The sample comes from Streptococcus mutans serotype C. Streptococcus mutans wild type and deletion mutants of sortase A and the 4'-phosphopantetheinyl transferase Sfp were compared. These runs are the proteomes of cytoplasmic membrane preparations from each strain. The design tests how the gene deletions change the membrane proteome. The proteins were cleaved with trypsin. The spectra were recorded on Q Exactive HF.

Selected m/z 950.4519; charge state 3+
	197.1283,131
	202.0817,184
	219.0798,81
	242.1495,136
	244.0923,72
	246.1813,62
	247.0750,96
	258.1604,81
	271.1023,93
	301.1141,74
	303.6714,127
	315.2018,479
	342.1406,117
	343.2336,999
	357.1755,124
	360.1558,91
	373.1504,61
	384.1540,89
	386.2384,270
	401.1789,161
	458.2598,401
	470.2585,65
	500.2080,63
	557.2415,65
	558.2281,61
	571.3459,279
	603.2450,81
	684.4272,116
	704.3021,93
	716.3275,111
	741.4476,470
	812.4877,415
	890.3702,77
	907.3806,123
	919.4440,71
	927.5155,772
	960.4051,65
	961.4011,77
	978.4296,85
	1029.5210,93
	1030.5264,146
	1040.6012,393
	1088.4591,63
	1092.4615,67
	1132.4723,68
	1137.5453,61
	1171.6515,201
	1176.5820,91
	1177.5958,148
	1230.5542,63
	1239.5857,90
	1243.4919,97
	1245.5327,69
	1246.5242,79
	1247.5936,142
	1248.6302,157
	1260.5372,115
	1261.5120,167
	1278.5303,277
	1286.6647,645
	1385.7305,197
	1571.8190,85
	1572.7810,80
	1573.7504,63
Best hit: NSSAGTGFNAANGEWVDMIDAGIIDPVK
Confidence: 99%
Molecular formula: C123H189N33O43S
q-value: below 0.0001
Protein's organism: Streptococcus mutans
Matched peaks: 246.1813 (y2+), 343.2336 (y3+), 458.2598 (y4+), 571.3459 (y5+), 684.4272 (y6+), 741.4476 (y7+), 812.4877 (y8+), 927.5155 (y9+), 1040.6012 (y10+), 1171.6515 (y11+), 1286.6647 (y12+), 1385.7305 (y13+), 1571.8190 (y14+), 202.0817 (b2+), 360.1558 (b4+), 907.3806 (b10+), 978.4296 (b11+), 1092.4615 (b12+), 1278.5303 (b14+), 271.1023 (b3-H2O+), 342.1406 (b4-H2O+), 500.2080 (b6-H2O+), 704.3021 (b8-H2O+), 890.3702 (b10-NH3+), 960.4051 (b11-H2O+), 961.4011 (b11-NH3+), 1132.4723 (b13-NH3+), 1260.5372 (b14-H2O+), 1261.5120 (b14-NH3+), 197.1283 (int(PV)), 219.0798 (int(DM-CO)), 242.1495 (int(AGI)), 244.0923 (int(DAG)), 247.0750 (int(DM)), 301.1141 (int(NGE)), 357.1755 (int(IDAG)), 373.1504 (int(GEW)), 401.1789 (int(WVD))